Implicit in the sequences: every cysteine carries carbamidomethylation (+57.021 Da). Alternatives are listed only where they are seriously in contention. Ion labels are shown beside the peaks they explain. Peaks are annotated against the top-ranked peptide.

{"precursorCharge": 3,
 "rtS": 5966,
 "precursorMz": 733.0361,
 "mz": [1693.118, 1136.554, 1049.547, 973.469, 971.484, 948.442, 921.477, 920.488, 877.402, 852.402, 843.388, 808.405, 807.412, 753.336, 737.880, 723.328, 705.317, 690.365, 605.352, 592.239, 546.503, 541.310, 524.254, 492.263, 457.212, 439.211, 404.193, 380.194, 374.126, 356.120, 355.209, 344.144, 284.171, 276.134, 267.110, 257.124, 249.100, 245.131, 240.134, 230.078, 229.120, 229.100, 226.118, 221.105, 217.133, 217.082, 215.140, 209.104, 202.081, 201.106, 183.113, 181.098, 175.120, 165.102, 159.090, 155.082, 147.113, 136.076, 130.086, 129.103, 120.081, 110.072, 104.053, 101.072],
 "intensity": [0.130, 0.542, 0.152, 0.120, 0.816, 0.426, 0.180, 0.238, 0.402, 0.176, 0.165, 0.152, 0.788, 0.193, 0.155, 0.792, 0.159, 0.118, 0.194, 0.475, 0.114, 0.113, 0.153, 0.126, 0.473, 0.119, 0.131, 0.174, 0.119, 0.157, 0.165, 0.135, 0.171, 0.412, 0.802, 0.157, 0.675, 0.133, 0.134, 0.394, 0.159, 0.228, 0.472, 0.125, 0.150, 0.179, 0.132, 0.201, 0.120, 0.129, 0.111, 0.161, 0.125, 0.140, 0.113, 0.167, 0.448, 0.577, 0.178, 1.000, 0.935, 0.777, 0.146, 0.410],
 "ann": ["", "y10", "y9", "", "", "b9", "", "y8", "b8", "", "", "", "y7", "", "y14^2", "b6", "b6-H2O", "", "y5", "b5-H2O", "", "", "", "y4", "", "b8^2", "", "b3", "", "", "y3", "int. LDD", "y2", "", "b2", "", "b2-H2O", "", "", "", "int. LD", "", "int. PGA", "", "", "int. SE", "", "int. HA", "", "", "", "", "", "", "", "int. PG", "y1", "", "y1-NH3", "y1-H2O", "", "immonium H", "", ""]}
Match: EHLDDLPGALSELSDLHAHK - 0.99
Calculated monoisotopic mass: 2196.0811 Da | Share of listed intensity explained: 56% | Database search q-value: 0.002 | Organism: Bos taurus | Observed mass: 2196.086 Da | Termini: one end was not made by the enzyme

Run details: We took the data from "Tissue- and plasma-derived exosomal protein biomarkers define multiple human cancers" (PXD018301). The study covers Homo sapiens and Mus musculus. Protease for the digest: trypsin. MS2 fragmentation method: HCD.